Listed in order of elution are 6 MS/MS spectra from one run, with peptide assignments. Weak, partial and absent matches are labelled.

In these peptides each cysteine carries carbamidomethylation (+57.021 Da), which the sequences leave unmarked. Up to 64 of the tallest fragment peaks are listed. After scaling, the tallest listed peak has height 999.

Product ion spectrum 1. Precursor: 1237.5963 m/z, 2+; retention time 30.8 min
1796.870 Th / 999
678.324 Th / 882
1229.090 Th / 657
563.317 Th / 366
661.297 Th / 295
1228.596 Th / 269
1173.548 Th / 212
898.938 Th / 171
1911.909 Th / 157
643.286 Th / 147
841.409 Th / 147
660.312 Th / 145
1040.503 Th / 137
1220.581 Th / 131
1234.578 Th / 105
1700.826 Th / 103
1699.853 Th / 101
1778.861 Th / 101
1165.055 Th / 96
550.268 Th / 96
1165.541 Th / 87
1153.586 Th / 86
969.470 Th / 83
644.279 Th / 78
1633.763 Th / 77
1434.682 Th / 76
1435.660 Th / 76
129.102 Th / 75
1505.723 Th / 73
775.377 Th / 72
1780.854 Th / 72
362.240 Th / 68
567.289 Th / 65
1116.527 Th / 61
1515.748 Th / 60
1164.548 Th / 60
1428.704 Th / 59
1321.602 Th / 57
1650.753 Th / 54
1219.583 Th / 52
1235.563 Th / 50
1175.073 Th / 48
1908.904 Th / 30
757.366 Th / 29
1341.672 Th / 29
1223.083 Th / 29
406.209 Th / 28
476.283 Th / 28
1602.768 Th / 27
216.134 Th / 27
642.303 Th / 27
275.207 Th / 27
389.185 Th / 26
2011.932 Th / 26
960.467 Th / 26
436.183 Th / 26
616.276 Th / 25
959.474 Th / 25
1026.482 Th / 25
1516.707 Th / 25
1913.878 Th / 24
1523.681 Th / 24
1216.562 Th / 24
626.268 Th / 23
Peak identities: 275.21 (y2) | 362.24 (y3) | 476.28 (y4) | 563.32 (y5) | 841.41 (y7) | 969.47 (y8) | 1040.50 (y9) | 1153.59 (y10) | 1341.67 (y12) | 1428.70 (y13) | 1515.75 (y14) | 1602.77 (y15) | 2011.93 (y19) | 1116.53 (y21^2+) | 1173.55 (y22^2+) | 406.21 (b3) | 550.27 (b5) | 678.32 (b6) | 775.38 (b7) | 959.47 (b9) | 1234.58 (b12) | 1321.60 (b13) | 661.30 (b13^2+) | 1434.68 (b14) | 1505.72 (b15) | 1633.76 (b16) | 1796.87 (b17) | 898.94 (b17^2+) | 1911.91 (b18) | 1164.55 (b22^2+) | 129.10 (y1-H2O) | 1026.48 (y20-NH3^2+) | 1165.06 (y22-NH3^2+) | 389.19 (b3-NH3) | 660.31 (b6-H2O) | 757.37 (b7-H2O) | 1216.56 (b12-H2O) | 1778.86 (b17-H2O) | 1228.60 (parent-H2O^2+) | 1229.09 (parent-NH3^2+) | 216.13 (int. SK) | 436.18 (int. YGSQ)
Candidate: KNYGSQPPSSSTSLAQYDSNSKK
Match confidence: 99%

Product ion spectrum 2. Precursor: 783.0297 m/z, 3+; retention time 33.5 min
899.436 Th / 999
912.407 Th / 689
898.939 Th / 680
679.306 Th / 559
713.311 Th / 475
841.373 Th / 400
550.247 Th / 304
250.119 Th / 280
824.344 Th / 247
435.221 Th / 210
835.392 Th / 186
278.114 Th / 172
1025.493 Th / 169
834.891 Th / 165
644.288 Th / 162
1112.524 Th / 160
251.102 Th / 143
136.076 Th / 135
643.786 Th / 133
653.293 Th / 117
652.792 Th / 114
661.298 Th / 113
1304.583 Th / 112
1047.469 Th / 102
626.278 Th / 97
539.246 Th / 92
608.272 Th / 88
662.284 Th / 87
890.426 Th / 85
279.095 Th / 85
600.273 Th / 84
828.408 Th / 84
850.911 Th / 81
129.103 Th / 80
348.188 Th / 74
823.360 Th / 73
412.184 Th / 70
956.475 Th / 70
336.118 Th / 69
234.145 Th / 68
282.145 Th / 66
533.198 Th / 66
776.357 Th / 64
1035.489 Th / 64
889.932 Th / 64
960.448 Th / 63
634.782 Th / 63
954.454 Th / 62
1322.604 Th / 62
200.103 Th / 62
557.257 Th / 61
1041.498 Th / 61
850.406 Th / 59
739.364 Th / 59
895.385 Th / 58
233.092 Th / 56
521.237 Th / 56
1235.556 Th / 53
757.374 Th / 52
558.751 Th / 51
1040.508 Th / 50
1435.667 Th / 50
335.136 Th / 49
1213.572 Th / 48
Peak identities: 234.15 (y2) | 348.19 (y3) | 435.22 (y4) | 550.25 (y5) | 713.31 (y6) | 841.37 (y7) | 912.41 (y8) | 1025.49 (y9) | 1112.52 (y10) | 1213.57 (y11) | 834.89 (y16^2+) | 679.31 (b6) | 776.36 (b7) | 960.45 (b9) | 1047.47 (b10) | 1235.56 (b12) | 1435.67 (b14) | 129.10 (y1-H2O) | 823.36 (y7-H2O) | 824.34 (y7-NH3) | 412.18 (y7-H2O^2+) | 895.39 (y8-NH3) | 661.30 (b6-H2O) | 662.28 (b6-NH3) | 558.75 (b11-H2O^2+) | 1304.58 (b13-H2O) | 652.79 (b13-H2O^2+) | 200.10 (int. AQ) | 282.15 (int. PPS) | 336.12 (int. N[+0.9840]YG) | 557.26 (int. PPSSST) | 136.08 (imm Y) | 653.29 (b13-H2O^2+ isotope) | 835.39 (y16^2+ isotope)
Candidate: KN[+0.9840]YGSQPPSSSTSLAQYDSNSK
Match confidence: 70%
Not ruled out: KNYGSQ[+0.9840]PPSSSTSLAQYDSNSK (prob. 30%)

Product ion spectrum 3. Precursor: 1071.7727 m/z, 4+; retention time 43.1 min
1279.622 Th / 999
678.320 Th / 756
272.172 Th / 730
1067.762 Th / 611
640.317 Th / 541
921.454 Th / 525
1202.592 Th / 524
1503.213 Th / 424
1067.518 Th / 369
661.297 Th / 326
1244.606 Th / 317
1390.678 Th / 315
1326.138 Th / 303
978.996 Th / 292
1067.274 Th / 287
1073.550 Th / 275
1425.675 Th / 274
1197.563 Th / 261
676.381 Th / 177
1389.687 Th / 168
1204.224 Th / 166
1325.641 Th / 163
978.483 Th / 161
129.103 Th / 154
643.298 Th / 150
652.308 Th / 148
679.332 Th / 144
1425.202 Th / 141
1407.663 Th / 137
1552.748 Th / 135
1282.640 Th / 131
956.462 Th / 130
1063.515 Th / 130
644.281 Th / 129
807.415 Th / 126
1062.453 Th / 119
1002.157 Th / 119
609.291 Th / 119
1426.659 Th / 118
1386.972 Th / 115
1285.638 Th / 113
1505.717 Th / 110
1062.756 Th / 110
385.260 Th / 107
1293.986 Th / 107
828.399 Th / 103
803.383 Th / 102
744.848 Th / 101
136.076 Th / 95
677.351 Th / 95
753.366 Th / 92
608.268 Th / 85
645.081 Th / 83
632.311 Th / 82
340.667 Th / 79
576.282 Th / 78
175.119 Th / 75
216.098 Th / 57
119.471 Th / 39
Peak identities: 175.12 (y1) | 272.17 (y2) | 385.26 (y3) | 676.38 (y5) | 807.42 (y6) | 921.45 (y7) | 1279.62 (y10) | 640.32 (y10^2+) | 1407.66 (y11) | 978.48 (y16^2+) | 1325.64 (y22^2+) | 1389.69 (y23^2+) | 1425.20 (y24^2+) | 1202.59 (y32^3+) | 678.32 (b6) | 661.30 (b13^2+) | 1505.72 (b15) | 753.37 (b15^2+) | 1002.16 (b28^3+) | 1390.68 (y11-NH3) | 652.31 (b13-H2O^2+) | 744.85 (b15-NH3^2+) | 1067.27 (parent-NH3^4+) | 216.10 (int. SQ) | 136.08 (imm Y) | 1067.52 (parent-NH3^4+ isotope) | 1067.76 (parent-NH3^4+ 2nd isotope) | 1326.14 (y22^2+ isotope)
Candidate: KNYGSQPPSSSTSLAQYDSNSKKIYGSQPNFNMQYIPR via the M+1 peak
Match confidence: 45%
Not ruled out: KNYGSQPPSSSTSLAQYDSNSKKIYGSQ[+0.9840]PNFNMQYIPR (prob. 25%); KNYGSQPPSSSTSLAQYDSN[+0.9840]SKKIYGSQPNFNMQYIPR (prob. 15%)

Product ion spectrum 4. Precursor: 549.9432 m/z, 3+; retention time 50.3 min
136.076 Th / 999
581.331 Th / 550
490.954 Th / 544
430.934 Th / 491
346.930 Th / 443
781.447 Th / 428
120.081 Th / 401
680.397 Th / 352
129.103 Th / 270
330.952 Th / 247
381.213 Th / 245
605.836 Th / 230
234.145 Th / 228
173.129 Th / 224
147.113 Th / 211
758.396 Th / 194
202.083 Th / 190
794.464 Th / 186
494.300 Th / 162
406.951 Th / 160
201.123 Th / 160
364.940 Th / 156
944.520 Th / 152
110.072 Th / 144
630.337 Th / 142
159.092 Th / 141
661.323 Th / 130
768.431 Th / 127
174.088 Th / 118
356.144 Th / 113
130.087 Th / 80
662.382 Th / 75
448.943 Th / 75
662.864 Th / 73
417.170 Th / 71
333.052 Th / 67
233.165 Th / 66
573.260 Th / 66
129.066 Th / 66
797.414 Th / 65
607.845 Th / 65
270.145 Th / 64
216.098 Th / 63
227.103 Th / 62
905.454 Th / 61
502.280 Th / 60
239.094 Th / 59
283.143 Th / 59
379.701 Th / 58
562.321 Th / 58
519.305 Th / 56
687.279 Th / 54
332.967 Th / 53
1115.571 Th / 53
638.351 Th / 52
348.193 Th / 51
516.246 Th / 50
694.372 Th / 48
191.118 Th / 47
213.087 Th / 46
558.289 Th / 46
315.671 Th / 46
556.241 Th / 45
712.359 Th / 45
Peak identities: 147.11 (y1) | 234.15 (y2) | 381.21 (y3) | 494.30 (y4) | 581.33 (y5) | 680.40 (y6) | 781.45 (y7) | 944.52 (y8) | 202.08 (b2) | 417.17 (b4) | 516.25 (b5) | 573.26 (b6) | 129.10 (y1-H2O) | 130.09 (y1-NH3) | 662.38 (y6-H2O) | 556.24 (b6-NH3) | 687.28 (b7-NH3) | 174.09 (a2) | 173.13 (int. TV-CO) | 201.12 (int. TV) | 216.10 (int. SQ) | 348.19 (int. SLF) | 120.08 (imm F) | 136.08 (imm Y)
Candidate: NSSQVGMYTVSLFSK
Match confidence: 99%

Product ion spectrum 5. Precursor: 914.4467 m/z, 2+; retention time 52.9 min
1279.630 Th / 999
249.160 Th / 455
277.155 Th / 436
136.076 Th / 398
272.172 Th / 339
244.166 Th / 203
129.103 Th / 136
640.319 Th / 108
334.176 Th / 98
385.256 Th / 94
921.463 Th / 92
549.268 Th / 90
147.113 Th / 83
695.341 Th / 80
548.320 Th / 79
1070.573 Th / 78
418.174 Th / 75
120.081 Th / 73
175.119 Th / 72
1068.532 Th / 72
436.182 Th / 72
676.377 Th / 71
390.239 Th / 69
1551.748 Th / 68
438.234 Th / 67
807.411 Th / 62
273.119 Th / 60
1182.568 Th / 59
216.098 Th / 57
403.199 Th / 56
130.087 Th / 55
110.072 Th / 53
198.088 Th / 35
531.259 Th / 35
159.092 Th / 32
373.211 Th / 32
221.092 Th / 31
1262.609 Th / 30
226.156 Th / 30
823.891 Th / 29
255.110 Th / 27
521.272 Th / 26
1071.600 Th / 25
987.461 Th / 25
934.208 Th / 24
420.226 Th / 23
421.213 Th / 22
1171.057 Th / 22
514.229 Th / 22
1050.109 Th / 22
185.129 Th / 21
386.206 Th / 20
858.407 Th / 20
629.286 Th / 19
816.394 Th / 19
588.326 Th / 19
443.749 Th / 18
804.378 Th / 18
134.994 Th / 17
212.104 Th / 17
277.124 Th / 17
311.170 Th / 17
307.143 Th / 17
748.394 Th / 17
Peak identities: 175.12 (y1) | 272.17 (y2) | 385.26 (y3) | 548.32 (y4) | 676.38 (y5) | 807.41 (y6) | 921.46 (y7) | 1068.53 (y8) | 1182.57 (y9) | 1279.63 (y10) | 640.32 (y10^2+) | 1551.75 (y13) | 277.16 (b2) | 334.18 (b3) | 421.21 (b4) | 549.27 (b5) | 1262.61 (y10-NH3) | 403.20 (b4-H2O) | 531.26 (b5-H2O) | 249.16 (a2) | 521.27 (a5) | 198.09 (int. SQ-H2O) | 212.10 (int. PN) | 216.10 (int. SQ) | 221.09 (int. YG) | 255.11 (int. GSQ-H2O) | 273.12 (int. GSQ) | 436.18 (int. YGSQ) | 120.08 (imm F) | 136.08 (imm Y)
Candidate: IYGSQPNFNMQYIPR
Match confidence: 99%

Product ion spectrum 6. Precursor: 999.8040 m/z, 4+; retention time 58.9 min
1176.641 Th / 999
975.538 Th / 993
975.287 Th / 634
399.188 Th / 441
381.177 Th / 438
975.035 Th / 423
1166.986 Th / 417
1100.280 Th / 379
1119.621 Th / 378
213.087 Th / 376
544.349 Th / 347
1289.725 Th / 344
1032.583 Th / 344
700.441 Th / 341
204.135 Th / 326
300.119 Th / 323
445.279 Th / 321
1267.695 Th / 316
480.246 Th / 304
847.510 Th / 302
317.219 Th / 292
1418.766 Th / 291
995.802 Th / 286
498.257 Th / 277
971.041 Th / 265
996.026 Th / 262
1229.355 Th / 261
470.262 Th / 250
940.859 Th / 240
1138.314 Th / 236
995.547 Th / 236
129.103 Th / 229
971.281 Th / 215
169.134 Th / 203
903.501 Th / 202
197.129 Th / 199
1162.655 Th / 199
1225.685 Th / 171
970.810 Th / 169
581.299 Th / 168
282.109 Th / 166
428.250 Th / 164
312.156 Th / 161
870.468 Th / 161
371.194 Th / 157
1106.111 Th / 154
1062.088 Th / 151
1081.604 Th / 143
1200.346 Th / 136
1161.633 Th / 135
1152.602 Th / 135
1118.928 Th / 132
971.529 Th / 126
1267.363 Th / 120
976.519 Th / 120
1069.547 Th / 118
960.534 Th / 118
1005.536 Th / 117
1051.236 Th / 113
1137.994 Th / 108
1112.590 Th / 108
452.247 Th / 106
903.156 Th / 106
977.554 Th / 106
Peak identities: 204.14 (y2) | 317.22 (y3) | 445.28 (y4) | 544.35 (y5) | 700.44 (y7) | 847.51 (y8) | 1032.58 (y10) | 1119.62 (y11) | 1176.64 (y12) | 1289.73 (y13) | 1418.77 (y14) | 1100.28 (y30^3+) | 1166.99 (y32^3+) | 1267.36 (y35^3+) | 975.04 (y36^4+) | 197.13 (b2) | 312.16 (b3) | 399.19 (b4) | 498.26 (b5) | 1112.59 (b20^2+) | 1225.69 (b22^2+) | 903.16 (b24^3+) | 940.86 (b25^3+) | 129.10 (y1-H2O) | 428.25 (y4-NH3) | 381.18 (b4-H2O) | 480.25 (b5-H2O) | 169.13 (a2) | 371.19 (a4) | 470.26 (a5) | 995.55 (parent-NH3^4+) | 213.09 (int. PD) | 282.11 (int. PDS-H2O) | 300.12 (int. PDS) | 975.29 (y36^4+ isotope) | 975.54 (y36^4+ 2nd isotope) | 995.80 (parent-NH3^4+ isotope) | 1267.70 (y35^3+ isotope)
Candidate: VPDSVSLGNGIWELKREEITLLKELGSGQFGVVQLGK
Match confidence: 99%

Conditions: Species sampled: Homo sapiens. Protein cleavage by trypsin. These are HCD spectra.